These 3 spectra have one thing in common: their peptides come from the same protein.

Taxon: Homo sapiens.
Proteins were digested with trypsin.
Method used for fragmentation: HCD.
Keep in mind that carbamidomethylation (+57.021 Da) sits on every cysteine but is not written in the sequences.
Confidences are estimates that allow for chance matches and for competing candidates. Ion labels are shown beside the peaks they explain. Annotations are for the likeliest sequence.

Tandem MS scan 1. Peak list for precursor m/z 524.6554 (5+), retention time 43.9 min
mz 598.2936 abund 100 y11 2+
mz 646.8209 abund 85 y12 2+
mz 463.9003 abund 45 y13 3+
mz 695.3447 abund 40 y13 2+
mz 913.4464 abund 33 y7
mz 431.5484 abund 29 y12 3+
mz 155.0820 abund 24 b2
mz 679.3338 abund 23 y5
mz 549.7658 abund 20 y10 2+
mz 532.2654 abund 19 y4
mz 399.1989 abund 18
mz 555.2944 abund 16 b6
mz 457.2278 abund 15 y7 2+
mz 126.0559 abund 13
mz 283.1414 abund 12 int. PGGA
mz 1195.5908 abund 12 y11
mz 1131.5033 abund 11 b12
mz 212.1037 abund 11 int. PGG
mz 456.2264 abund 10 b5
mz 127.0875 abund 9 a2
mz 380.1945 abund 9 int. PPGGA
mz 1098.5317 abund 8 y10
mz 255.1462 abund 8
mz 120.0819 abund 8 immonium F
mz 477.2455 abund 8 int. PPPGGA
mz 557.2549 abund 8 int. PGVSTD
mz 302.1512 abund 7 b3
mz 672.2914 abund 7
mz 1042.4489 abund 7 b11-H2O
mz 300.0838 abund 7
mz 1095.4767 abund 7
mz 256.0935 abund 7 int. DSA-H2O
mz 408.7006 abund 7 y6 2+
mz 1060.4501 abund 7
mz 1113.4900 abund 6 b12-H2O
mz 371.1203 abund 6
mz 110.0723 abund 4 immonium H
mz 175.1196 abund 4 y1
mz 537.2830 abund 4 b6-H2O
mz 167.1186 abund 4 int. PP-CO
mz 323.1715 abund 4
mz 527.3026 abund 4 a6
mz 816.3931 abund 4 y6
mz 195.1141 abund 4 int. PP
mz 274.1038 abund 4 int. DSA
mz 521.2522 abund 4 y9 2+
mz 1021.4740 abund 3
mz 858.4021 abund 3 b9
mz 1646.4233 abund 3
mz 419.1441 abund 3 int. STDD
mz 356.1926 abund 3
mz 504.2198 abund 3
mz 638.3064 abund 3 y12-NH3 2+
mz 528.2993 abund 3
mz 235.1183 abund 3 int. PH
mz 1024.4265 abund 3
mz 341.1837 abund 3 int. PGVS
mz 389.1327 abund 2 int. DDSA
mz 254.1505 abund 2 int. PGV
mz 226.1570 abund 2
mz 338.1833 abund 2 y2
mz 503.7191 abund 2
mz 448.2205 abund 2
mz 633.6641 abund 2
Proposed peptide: GPFPGVSTDDSAVPPPGGAPHFGHYR
Reliability: confident, 99%
Also possible: n/a

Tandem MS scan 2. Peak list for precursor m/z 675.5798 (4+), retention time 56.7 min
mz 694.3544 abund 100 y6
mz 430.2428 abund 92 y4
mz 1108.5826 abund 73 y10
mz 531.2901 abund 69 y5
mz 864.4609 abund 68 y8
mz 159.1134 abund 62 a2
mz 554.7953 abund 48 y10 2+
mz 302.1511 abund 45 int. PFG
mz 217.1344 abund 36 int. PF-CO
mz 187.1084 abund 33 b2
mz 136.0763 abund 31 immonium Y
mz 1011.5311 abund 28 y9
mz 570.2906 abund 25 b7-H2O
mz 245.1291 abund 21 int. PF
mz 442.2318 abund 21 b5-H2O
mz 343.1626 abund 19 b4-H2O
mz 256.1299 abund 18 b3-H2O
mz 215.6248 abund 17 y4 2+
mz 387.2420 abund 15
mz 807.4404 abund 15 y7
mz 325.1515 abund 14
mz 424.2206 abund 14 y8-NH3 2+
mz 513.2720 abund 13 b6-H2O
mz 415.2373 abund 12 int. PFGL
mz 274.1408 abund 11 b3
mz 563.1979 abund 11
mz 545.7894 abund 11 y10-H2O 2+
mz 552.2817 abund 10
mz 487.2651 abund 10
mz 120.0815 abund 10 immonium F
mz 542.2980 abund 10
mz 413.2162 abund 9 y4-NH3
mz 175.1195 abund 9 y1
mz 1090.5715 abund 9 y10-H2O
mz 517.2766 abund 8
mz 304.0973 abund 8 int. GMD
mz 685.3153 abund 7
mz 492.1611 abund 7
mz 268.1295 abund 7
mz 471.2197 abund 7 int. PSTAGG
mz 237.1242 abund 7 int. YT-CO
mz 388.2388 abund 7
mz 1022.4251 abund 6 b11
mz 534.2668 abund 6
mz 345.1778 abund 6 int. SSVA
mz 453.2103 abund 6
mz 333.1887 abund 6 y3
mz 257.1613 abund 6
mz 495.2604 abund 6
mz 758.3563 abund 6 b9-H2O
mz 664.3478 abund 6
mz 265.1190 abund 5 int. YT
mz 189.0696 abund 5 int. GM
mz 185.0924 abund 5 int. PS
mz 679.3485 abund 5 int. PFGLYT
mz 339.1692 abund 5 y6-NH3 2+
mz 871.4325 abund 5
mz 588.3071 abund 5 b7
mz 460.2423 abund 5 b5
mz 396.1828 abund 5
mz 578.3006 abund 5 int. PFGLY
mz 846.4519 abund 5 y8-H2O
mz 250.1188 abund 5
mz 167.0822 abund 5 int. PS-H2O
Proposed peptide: SVSSVAGMGMDPSTAGGVPFGLYTPASR
Reliability: confident, 99%
Also possible: n/a

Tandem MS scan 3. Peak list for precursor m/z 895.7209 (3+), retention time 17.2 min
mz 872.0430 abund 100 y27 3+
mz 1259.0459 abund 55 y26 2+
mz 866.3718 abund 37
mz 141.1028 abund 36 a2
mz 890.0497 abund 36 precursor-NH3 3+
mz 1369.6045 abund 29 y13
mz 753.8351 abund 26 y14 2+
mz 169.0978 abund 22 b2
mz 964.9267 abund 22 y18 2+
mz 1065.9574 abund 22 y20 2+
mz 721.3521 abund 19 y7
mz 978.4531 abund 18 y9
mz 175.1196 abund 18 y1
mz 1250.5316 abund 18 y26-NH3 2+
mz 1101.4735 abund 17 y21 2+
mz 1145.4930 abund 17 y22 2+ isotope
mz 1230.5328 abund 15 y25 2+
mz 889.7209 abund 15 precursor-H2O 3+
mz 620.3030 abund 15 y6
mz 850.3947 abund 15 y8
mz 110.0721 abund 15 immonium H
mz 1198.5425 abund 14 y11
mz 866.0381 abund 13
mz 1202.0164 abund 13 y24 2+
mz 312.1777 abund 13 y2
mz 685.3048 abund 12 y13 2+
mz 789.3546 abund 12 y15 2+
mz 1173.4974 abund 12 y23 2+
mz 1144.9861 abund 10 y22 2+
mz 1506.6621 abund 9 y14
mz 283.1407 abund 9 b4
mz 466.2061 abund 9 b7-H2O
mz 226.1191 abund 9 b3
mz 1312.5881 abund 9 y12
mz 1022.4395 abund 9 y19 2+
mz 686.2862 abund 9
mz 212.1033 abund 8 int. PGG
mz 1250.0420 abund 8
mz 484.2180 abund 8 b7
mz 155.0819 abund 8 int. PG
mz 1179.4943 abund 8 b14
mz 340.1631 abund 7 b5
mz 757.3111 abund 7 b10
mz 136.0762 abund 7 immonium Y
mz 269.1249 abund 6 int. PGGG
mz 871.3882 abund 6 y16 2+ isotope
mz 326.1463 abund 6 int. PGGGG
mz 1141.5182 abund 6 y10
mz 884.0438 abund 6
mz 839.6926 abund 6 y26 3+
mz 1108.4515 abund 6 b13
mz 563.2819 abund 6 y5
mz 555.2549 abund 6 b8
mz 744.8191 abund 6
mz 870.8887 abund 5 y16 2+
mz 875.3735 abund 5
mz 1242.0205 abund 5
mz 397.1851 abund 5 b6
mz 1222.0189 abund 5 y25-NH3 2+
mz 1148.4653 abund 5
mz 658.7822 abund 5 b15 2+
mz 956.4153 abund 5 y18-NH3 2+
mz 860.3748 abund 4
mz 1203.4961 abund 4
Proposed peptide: APGGGGSASDSTYAHGNGYQETGGGHHR
Reliability: confident, 99%
Also possible: n/a

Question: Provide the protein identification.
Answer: E3 ubiquitin-protein ligase ZNRF1 (ZNRF1, Q8ND25).

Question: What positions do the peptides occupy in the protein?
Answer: GPFPGVSTDDSAVPPPGGAPHFGHYR (13-38), SVSSVAGMGMDPSTAGGVPFGLYTPASR (50-77), APGGGGSASDSTYAHGNGYQETGGGHHR (85-112).

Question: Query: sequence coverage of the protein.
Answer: 82 of 227 residues (36%).